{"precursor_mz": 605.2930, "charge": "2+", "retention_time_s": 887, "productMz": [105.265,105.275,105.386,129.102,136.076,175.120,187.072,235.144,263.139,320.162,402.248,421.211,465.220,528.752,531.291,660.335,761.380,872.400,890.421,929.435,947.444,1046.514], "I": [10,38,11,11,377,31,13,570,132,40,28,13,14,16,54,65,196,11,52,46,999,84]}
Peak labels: y1 at 175.120, y3 at 402.248, y4 at 531.291, y5 at 660.335, y6 at 761.380, y7 at 890.421, y8 at 947.444, y9 at 1046.514, b2 at 263.139, b3 at 320.162, y8-H2O at 929.435, y8-H2O^2+ at 465.220, a2 at 235.144, int GE at 187.072, imm. Y at 136.076
Proposed peptide: YVGETEENLR
Certainty: 99%
Modified residues: none
Precursor mass error: +3.4 ppm
Matched intensity: 96%
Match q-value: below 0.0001
Protein match: CDC48 cell division cycle protein family member (MMP0176, Q6M0U2)
Location: 251-260
Organism: Methanococcus maripaludis
Neutral mass: 1208.571 Da

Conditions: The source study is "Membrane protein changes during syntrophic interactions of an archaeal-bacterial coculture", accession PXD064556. Species listed for the study: Nitratidesulfovibrio vulgaris str. Hildenborough and Methanococcus maripaludis S2. The sample: treatment: monoculture; material: whole cells; medium: CCMA medium, anaerobic, 37 °C; time: stationary phase. Protease for the digest: trypsin. The spectra come from Orbitrap Exploris 480, and fragmentation was by HCD.